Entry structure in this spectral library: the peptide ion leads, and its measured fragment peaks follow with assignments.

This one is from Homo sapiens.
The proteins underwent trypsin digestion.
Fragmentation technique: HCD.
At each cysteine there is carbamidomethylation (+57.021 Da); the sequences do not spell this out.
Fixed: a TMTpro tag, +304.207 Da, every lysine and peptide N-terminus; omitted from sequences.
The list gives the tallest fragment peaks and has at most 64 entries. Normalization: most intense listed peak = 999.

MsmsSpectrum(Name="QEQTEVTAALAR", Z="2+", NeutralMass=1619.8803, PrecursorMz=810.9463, peaks={115.09: 203, 158.09: (53, "y1-17"), 169.10: 65, 175.12: (395, "y1"), 198.12: 127, 226.12: 415, 229.13: (57, "y2-17"), 230.17: 189, 240.10: 50, 240.13: 121, 305.22: (163, "cleaved tag"), 354.18: 167, 388.29: 68, 405.28: (53, "a1"), 433.27: (164, "b1"), 441.21: 76, 451.73: 55, 452.23: 72, 501.31: (50, "y5"), 552.29: 90, 561.29: 67, 562.31: (94, "b2"), 602.36: (63, "y6"), 664.37: 50, 690.37: (80, "b3"), 692.43: 278, 701.43: (116, "y7"), 702.43: 124, 791.42: (51, "b4"), 802.44: (54, "precursor-17^2"), 802.93: (65, "precursor-17^2+i"), 831.47: 63, 840.97: 92, 841.47: 189, 920.46: (132, "b5"), 931.53: (54, "y9"), 932.52: 77, 989.52: 86, 1020.54: 70, 1042.57: 57, 1059.58: (86, "y10"), 1060.58: 185, 1188.62: (51, "y11"), 1189.62: 187, 1317.68: 75, 1389.71: 49, 1392.72: 120, 1421.74: 64, 1442.73: 56, 1443.73: 154, 1446.73: 105, 1447.74: 157, 1448.74: 164, 1449.75: 180, 1459.75: 257, 1460.75: 611, 1461.75: 705, 1464.76: 743, 1465.76: 887, 1466.77: 999, 1492.76: 60, 1521.81: 52, 1524.81: 52, 1525.82: 64})
ID confidence: almost certain